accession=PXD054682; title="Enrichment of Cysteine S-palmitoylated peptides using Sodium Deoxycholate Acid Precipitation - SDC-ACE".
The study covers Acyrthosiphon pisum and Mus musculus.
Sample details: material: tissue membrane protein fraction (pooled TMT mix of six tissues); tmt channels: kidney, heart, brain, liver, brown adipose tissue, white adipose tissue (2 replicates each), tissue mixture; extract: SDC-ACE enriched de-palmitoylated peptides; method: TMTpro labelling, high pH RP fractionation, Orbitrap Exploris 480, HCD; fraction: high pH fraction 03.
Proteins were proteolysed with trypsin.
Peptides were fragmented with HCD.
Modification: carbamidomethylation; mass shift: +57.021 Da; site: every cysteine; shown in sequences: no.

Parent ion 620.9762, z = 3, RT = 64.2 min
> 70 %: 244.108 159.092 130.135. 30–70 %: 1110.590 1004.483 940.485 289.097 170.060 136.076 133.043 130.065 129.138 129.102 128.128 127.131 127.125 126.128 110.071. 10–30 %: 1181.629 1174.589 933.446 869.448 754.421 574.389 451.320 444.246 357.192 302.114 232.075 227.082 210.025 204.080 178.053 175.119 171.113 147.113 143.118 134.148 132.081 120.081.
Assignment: WGLVCAGLADM[+15.9949]ARPAEK (good, 90%)
PTMs: oxidation on M11; Formula: C80H129N23O24S2; Explained intensity: 40%; Cleavages seen: 7 of 16; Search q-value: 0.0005; Source protein: Mitochondrial pyruvate carrier 2 (Mpc2, Q9D023); Location: 50-66; Measured neutral mass: 1859.907 Da; Order not shown by the fragments: W1-G2, V4-A6, G7-L8, D10-R13, P14-E16
Ions assigned:
147.113: y1
444.246: y4
933.446: y8
1004.483: y9
1174.589: y11
244.108: b2
357.192: b3
129.102: y1-H2O
754.421: y7-CH4SO
869.448: y8-CH4SO
940.485: y9-CH4SO
1110.590: y11-CH4SO
1181.629: y12-CH4SO
289.097: int. CAG
133.043: Imm-C(cam)
159.092: Imm-W